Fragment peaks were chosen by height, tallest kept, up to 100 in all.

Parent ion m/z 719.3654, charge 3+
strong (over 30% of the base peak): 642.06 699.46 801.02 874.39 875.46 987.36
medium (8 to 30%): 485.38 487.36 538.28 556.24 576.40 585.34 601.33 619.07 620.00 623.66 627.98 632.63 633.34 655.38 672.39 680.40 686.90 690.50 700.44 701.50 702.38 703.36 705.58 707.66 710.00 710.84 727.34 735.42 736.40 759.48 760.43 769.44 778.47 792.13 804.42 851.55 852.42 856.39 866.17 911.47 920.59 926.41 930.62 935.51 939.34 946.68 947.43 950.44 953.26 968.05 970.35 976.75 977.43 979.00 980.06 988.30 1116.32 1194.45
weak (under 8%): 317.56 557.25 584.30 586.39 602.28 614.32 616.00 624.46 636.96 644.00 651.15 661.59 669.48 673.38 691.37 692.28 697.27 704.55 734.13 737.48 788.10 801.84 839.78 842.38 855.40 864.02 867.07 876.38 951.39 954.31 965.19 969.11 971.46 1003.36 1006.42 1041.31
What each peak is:
- y5, 487.36
- y6, 601.33
- y7, 672.39
- y8, 759.48
- y9, 874.39
- y10, 987.36
- y12 2+, 616.00
- y16 2+, 801.02
- y17 2+, 851.55
- y19 2+, 935.51
- y20 2+, 979.00
- b6, 556.24
- b9, 855.40
- b10, 926.41
- b12 2+, 585.34
- b13 2+, 642.06
- b14 2+, 699.46
- b16 2+, 778.47
- b18 2+, 864.02
- b19 2+, 920.59
- b20 2+, 977.43
- y6-NH3, 584.30
- y9-H2O, 856.39
- y17-H2O 2+, 842.38
- b6-H2O, 538.28
- b16-H2O 2+, 769.44
- b20-H2O 2+, 968.05
- b6 isotope, 557.25
- y6 isotope, 602.28
- y7 isotope, 673.38
- y8 isotope, 760.43
- y9 isotope, 875.46
- y10 isotope, 988.30
Proposed peptide: AKSPATPDSANEIDSANGILGK - 99%
Mods: none
Molecular formula: C90H150N26O35
Matched intensity: 49%
Protein: Glycine-rich protein (BEMITA_LOCUS3271, A0A9P0A0T1)
Residues: 20-41
Protein's organism: Bemisia tabaci
Measured neutral mass: 2155.074 Da
Peptide ends: one end was not made by the enzyme

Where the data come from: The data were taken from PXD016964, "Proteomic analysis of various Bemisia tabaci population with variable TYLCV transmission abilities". Material from Bemisia tabaci was analysed. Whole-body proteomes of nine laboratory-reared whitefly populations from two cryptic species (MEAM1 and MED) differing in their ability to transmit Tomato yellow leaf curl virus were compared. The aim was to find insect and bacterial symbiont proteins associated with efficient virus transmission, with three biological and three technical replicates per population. Recorded for this sample: material: whole adult insects; medium: cotton seedlings. Protease: trypsin. MS used: LTQ Orbitrap Velos. Fragment masses are of low resolution, good to about 0.5 m/z.